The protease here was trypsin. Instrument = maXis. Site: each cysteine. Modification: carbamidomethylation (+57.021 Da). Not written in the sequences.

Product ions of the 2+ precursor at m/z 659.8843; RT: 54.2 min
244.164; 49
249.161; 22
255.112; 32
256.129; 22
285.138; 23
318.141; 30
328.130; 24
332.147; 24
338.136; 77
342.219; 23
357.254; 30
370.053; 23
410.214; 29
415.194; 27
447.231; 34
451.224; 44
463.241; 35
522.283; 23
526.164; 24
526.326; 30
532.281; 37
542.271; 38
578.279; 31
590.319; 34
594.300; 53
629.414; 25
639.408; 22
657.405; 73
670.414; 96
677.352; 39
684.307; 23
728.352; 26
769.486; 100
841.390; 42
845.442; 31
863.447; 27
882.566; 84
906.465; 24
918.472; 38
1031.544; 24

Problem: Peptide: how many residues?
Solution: It contains 12 residues.

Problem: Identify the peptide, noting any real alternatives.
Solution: VSSYLVDVVLPK
Estimated confidence: very strong

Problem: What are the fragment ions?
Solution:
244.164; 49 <y2>
249.161; 22 <?>
255.112; 32 <?>
256.129; 22 <b3-H2O>
285.138; 23 <?>
318.141; 30 <?>
328.130; 24 <?>
332.147; 24 <?>
338.136; 77 <int(SSY)>
342.219; 23 <?>
357.254; 30 <y3>
370.053; 23 <?>
410.214; 29 <?>
415.194; 27 <?>
447.231; 34 <?>
451.224; 44 <?>
463.241; 35 <?>
522.283; 23 <?>
526.164; 24 <?>
526.326; 30 <?>
532.281; 37 <b5-H2O>
542.271; 38 <?>
578.279; 31 <?>
590.319; 34 <?>
594.300; 53 <?>
629.414; 25 <?>
639.408; 22 <?>
657.405; 73 <?>
670.414; 96 <y6>
677.352; 39 <?>
684.307; 23 <?>
728.352; 26 <?>
769.486; 100 <y7>
841.390; 42 <?>
845.442; 31 <b8-H2O>
863.447; 27 <b8>
882.566; 84 <y8>
906.465; 24 <?>
918.472; 38 <?>
1031.544; 24 <?>